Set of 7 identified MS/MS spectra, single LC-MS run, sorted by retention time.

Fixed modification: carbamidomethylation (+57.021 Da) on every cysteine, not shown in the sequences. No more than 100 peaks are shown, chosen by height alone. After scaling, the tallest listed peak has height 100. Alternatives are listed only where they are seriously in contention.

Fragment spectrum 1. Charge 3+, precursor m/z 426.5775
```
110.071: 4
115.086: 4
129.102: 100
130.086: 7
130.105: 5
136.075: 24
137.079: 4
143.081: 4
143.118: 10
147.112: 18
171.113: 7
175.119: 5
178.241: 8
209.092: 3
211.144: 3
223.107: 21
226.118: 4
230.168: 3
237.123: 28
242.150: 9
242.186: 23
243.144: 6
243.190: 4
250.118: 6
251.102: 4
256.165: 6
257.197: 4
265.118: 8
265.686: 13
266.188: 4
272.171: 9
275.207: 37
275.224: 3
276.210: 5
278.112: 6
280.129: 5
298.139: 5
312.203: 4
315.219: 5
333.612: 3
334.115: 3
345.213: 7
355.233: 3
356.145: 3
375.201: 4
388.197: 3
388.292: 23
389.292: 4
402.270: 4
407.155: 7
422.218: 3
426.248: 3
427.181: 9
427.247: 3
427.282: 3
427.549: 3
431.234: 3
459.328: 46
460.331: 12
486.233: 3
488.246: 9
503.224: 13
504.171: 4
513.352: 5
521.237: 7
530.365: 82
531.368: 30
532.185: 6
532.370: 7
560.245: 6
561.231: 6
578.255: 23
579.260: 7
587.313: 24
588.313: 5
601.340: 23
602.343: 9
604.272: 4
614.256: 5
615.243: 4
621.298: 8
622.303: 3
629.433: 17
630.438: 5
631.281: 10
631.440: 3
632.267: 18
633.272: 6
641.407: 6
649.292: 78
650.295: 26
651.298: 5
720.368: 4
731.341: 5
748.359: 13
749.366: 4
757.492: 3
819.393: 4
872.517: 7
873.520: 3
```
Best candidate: KNYDGAVAALKK, secure, 99%
Peak identities:
147.112	y1
275.207	y2
388.292	y3
459.328	y4
230.168	y4++
530.365	y5
265.686	y5++
629.433	y6
315.219	y6++
757.492	y8
872.517	y9
243.144	b2
521.237	b4
578.255	b5
649.292	b6
748.359	b7
819.393	b8
129.102	y1-H2O
130.086	y1-NH3
257.197	y2-H2O
226.118	b2-NH3
388.197	b3-H2O
503.224	b4-H2O
560.245	b5-H2O
561.231	b5-NH3
631.281	b6-H2O
632.267	b6-NH3
731.341	b7-NH3
621.298	a6
720.368	a7
115.086	internal AA-CO
143.081	internal AA
143.118	internal AV-CO
171.113	internal AV
242.150	internal AVA
242.186	internal LK
250.118	internal NY-CO
256.165	internal AAL
278.112	internal NY
355.233	internal VAAL
407.155	internal YDGA
136.075	imm(Y)
130.105	y1-H2O 13C
137.079	imm(Y) 13C
243.190	internal LK 13C
266.188	y5++ 13C
276.210	y2 13C
389.292	y3 13C
460.331	y4 13C
531.368	y5 13C
532.370	y5 13C2
579.260	b5 13C
622.303	a6 13C
630.438	y6 13C
631.440	y6 13C2
633.272	b6-NH3 13C
650.295	b6 13C
651.298	b6 13C2
749.366	b7 13C
873.520	y9 13C

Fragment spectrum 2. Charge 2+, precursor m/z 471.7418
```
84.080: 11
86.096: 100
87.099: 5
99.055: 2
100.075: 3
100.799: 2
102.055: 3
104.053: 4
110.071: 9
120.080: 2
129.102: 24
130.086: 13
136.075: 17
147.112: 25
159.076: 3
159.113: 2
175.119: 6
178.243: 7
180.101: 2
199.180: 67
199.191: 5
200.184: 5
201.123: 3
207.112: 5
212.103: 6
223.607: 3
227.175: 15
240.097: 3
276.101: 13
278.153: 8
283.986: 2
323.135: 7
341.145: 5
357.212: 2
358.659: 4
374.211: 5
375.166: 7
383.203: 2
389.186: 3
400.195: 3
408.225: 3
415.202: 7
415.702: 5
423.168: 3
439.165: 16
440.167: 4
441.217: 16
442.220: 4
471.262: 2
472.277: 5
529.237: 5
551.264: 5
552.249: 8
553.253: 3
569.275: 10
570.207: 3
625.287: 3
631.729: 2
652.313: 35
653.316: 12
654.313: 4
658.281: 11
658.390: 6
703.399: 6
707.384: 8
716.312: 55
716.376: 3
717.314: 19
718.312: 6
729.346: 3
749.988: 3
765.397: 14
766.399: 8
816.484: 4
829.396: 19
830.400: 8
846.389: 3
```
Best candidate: LIM[Oxidation]QYMK, secure, 99%
Peak identities:
147.112	y1
278.153	y2
441.217	y3
569.275	y4
716.312	y5
358.659	y5++
829.396	y6
415.202	y6++
227.175	b2
374.211	b3
129.102	y1-H2O
130.086	y1-NH3
551.264	y4-H2O
552.249	y4-NH3
652.313	y5-CH4SO
765.397	y6-CH4SO
383.203	y6-CH4SO++
199.180	a2
276.101	internal M[Oxidation]Q
389.186	internal IM[Oxidation]Q
423.168	internal QYM
439.165	internal M[Oxidation]QY
570.207	internal M[Oxidation]QYM
84.080	imm(K-NH3)
86.096	imm(L/I)
104.053	imm(M)
136.075	imm(Y)
87.099	imm(L/I) 13C
200.184	a2 13C
415.702	y6++ 13C
440.167	internal M[Oxidation]QY 13C
442.220	y3 13C
553.253	y4-NH3 13C
653.316	y5-CH4SO 13C
717.314	y5 13C
718.312	y5 13C2
766.399	y6-CH4SO 13C
830.400	y6 13C

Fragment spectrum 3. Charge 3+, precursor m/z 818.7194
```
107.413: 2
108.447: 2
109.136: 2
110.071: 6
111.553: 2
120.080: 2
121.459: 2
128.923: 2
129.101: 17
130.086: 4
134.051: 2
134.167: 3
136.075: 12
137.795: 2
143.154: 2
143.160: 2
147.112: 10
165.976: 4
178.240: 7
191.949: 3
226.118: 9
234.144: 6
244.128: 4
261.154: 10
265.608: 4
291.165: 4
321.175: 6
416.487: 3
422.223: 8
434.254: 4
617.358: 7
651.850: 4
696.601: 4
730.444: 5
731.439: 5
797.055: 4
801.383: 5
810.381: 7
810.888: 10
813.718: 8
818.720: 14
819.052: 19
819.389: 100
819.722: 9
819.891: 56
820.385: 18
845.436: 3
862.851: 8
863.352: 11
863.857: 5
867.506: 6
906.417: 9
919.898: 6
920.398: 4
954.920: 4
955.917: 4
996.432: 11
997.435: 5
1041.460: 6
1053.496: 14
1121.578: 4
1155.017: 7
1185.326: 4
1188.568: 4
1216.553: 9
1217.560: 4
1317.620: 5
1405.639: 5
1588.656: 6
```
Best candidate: MGYDRDVNGGSGASGYHIATALNK, probable, 90%
Peak identities:
147.112	y1
261.154	y2
617.358	y6
730.444	y7
867.506	y8
434.254	y8++
651.850	y13++
862.851	b17++
954.920	b19++
129.101	y1-H2O
130.086	y1-NH3
244.128	y2-NH3
996.432	b20-H2O++
818.720	prec+++
110.071	imm(H)
136.075	imm(Y)
819.052	prec+++ 13C
863.352	b17++ 13C
863.857	b17++ 13C2

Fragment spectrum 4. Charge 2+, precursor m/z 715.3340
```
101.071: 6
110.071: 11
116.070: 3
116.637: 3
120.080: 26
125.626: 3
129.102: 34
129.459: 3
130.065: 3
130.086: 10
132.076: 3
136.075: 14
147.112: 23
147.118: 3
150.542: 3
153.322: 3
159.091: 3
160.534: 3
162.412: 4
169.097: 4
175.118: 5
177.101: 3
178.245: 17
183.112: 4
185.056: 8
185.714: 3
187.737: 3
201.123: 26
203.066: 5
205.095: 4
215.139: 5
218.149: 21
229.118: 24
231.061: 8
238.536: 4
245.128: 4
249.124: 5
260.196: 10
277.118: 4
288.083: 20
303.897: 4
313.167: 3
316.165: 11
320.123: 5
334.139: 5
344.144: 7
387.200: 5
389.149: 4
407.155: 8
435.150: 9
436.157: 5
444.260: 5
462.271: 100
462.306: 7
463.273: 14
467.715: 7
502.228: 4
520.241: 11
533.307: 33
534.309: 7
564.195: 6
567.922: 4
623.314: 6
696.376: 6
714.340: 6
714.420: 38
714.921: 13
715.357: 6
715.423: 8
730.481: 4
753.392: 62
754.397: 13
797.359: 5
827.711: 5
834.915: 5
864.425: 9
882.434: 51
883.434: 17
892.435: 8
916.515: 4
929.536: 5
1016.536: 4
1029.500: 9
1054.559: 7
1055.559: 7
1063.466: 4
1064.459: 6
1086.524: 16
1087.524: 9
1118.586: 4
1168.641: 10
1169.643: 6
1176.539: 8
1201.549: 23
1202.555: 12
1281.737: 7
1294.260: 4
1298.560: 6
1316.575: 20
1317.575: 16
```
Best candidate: IDDGFEGYAPFAK, secure, 99%
Peak identities:
147.112	y1
218.149	y2
462.271	y4
533.307	y5
696.376	y6
753.392	y7
882.434	y8
1029.500	y9
1086.524	y10
1201.549	y11
1316.575	y12
229.118	b2
344.144	b3
129.102	y1-H2O
130.086	y1-NH3
444.260	y4-H2O
864.425	y8-H2O
1298.560	y12-H2O
201.123	a2
169.097	internal AP
177.101	internal GF-CO
203.066	internal DD-CO
205.095	internal GF
231.061	internal DD
245.128	internal PF
249.124	internal FE-CO
277.118	internal FE
288.083	internal DDG
316.165	internal APF
320.123	internal DGF
334.139	internal GFE
387.200	internal APFA
435.150	internal DDGF
120.080	imm(F)
136.075	imm(Y)
436.157	internal DDGF 13C
463.273	y4 13C
534.309	y5 13C
754.397	y7 13C
883.434	y8 13C
1087.524	y10 13C
1202.555	y11 13C
1317.575	y12 13C

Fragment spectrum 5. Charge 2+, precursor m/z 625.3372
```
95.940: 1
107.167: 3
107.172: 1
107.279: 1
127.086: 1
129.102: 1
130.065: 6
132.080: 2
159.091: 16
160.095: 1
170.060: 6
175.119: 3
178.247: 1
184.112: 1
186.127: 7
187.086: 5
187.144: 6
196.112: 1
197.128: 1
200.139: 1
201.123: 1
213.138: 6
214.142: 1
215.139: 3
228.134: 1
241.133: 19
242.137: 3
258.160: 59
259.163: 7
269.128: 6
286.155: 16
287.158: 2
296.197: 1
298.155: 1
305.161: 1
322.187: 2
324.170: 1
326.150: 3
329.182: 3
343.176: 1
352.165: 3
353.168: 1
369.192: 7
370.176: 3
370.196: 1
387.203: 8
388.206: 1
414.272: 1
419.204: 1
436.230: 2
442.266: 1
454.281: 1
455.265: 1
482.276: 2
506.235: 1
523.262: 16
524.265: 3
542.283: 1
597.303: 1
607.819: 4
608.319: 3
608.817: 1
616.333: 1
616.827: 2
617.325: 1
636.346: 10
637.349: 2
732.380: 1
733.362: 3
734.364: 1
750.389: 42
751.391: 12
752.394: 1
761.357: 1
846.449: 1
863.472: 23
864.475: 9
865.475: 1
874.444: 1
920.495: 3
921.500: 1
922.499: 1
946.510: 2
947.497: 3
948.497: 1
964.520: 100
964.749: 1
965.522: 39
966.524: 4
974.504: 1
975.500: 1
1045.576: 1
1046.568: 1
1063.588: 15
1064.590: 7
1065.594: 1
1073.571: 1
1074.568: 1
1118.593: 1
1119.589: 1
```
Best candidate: WVTINISNFR, secure, 99%
Peak identities:
175.119	y1
322.187	y2
436.230	y3
523.262	y4
636.346	y5
750.389	y6
863.472	y7
964.520	y8
1063.588	y9
286.155	b2
387.203	b3
305.161	y2-NH3
419.204	y3-NH3
506.235	y4-NH3
732.380	y6-H2O
733.362	y6-NH3
846.449	y7-NH3
946.510	y8-H2O
947.497	y8-NH3
1045.576	y9-H2O
369.192	b3-H2O
482.276	b4-H2O
597.303	b5-NH3
258.160	a2
616.333	prec-H2O++
616.827	prec-NH3++
187.144	internal TI-CO
197.128	internal TI-H2O
200.139	internal IN-CO
201.123	internal VT
215.139	internal TI
228.134	internal IN
329.182	internal TIN
442.266	internal TINI
159.091	imm(W)
160.095	imm(W) 13C
259.163	a2 13C
287.158	b2 13C
370.196	b3-H2O 13C
388.206	b3 13C
524.265	y4 13C
617.325	prec-NH3++ 13C
637.349	y5 13C
734.364	y6-NH3 13C
751.391	y6 13C
752.394	y6 13C2
864.475	y7 13C
865.475	y7 13C2
948.497	y8-NH3 13C
965.522	y8 13C
966.524	y8 13C2
1064.590	y9 13C
1065.594	y9 13C2

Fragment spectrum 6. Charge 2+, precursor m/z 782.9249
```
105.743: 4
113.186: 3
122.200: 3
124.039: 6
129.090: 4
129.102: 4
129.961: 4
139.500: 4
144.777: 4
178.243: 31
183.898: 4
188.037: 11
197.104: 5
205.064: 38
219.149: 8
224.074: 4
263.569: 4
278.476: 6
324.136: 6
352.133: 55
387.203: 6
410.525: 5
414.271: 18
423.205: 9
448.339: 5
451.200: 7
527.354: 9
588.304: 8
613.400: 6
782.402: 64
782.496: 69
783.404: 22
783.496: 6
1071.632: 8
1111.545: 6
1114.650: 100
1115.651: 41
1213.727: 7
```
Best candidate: GM[Oxidation]FVPTFEIIGPIK, probable, 90%
Peak identities:
414.271	y4
527.354	y5
1114.650	y10
1213.727	y11
205.064	b2
352.133	b3
451.200	b4
129.102	y1-H2O
387.203	b4-CH4SO
324.136	a3
423.205	a4
588.304	internal PTFEI
1115.651	y10 13C

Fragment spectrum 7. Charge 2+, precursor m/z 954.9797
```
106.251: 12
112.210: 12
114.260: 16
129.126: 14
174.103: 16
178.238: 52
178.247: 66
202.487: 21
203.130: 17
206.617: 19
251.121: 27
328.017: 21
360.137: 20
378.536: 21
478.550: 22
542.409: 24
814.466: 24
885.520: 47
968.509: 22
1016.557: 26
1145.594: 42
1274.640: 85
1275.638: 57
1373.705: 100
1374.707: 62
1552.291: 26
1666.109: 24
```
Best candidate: MFSGIVEEMAQVVAIER, probable, 90%
Peak identities:
814.466	y7
885.520	y8
1016.557	y9
1145.594	y10
1274.640	y11
1373.705	y12
251.121	a2
1275.638	y11 13C
1374.707	y12 13C

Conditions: Taxonomy: Prevotella intermedia ATCC 25611 = DSM 20706. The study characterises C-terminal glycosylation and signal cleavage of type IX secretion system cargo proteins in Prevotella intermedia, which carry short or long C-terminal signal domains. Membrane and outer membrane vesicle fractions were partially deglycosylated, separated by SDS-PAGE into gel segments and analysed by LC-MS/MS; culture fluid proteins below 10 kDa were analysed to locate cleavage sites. Anaerobic culture 24 h; membrane, vesicle and culture fluid fractions; partial TFMS deglycosylation; SDS-PAGE into 12 gel segments, in-gel trypsin digestion; nanoLC-MS/MS on Orbitrap Fusion Lumos with FAIMS (-25/-45 V), HCD and targeted CID. Conditions of this sample: strain: ATCC 25611; medium: brain-heart infusion and tryptic soy broth with hemin, vitamin K and cysteine; time: 24 h growth. Digestion: trypsin. Instrument: Orbitrap Fusion Lumos; fragmentation: HCD.